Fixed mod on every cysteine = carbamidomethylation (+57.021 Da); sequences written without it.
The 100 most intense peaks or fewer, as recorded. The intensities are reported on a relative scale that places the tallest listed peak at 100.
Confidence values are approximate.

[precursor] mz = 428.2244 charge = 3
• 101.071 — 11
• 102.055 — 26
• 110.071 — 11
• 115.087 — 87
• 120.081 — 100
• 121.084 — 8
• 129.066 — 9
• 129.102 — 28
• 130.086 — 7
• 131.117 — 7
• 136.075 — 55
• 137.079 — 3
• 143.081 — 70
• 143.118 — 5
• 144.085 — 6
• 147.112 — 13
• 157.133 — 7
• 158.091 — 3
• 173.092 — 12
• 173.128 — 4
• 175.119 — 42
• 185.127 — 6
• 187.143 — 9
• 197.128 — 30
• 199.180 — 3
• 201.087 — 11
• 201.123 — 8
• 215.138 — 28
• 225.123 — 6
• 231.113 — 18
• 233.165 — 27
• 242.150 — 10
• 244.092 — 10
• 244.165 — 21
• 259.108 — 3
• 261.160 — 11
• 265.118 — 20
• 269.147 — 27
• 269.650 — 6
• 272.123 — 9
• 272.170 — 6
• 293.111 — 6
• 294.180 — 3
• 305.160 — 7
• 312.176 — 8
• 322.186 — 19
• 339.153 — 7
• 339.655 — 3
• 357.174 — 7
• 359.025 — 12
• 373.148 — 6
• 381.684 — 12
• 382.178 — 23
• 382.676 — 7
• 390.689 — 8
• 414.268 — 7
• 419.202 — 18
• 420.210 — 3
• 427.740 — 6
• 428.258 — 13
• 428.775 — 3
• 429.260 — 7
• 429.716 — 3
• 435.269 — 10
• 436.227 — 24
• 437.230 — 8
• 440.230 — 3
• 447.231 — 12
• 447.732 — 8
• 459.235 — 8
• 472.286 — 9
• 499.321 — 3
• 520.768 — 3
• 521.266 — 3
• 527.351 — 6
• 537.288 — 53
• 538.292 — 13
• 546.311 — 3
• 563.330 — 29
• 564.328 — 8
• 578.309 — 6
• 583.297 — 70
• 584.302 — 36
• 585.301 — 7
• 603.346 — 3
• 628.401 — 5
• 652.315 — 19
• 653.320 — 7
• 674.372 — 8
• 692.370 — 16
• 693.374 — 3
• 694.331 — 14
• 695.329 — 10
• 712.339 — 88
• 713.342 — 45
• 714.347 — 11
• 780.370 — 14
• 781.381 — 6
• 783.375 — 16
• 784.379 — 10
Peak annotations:
175.119 → y1 +R
312.176 → y2 +H
440.230 → y3 +Q
537.288 → y4 +P
269.147 → y4++
652.315 → y5 +D
780.370 → y6 +Q
390.689 → y6++
447.231 → y7++ +L
520.768 → y8++ +F
158.091 → y1-NH3
381.684 → y6-H2O++
382.178 → y6-NH3++
225.123 → b2-H2O
102.055 → a1
215.138 → a2
357.174 → internal LQD
101.071 → imm Q
110.071 → imm H
120.081 → imm F
121.084 → imm F M+1
269.650 → y4++ M+1
382.676 → y6-NH3++ M+1
447.732 → y7++ M+1
521.266 → y8++ M+1
538.292 → y4 M+1
653.320 → y5 M+1
Shortlist: {"ELFLQDPQHR": "almost certain, 99%"}
Mods: none
Molecular formula: C57H87N17O17
Theoretical neutral mass: 1281.6466 Da
Precursor mass error: +3.7 ppm
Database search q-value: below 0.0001
Protein match: Contactin (A0A7M7Q6K3)
Protein positions: 81-90
Stretches of unproven order: E1-L2
Probable co-eluting peptide: AAEFNFR, charge 2, m/z 427.71; its peaks: b2 143.081, b3 272.123, y2 322.186, y3 436.227, y4 583.297, y5 712.339, y6 783.375

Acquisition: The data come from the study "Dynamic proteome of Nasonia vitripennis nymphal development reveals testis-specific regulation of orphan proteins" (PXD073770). The sample was prepared from Nasonia vitripennis. The peptides result from digestion with trypsin. MS/MS acquired on Q Exactive HF.